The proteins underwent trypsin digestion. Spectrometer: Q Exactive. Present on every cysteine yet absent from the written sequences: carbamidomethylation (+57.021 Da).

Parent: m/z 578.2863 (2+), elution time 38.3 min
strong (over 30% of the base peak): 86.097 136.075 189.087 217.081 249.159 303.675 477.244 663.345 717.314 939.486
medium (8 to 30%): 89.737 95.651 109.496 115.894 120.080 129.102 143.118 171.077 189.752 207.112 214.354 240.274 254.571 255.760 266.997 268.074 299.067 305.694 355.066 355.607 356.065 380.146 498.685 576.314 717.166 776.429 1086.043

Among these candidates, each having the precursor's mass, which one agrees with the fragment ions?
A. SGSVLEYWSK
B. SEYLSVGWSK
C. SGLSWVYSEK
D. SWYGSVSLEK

It is B, SEYLSVGWSK.

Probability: 99%
Peak labels: 86.097 = Imm-L/I; 129.102 = y1-H2O; 136.075 = Imm-Y; 189.087 = a2; 217.081 = b2; 380.146 = b3; 477.244 = y4; 576.314 = y5; 663.345 = y6; 776.429 = y7; 939.486 = y8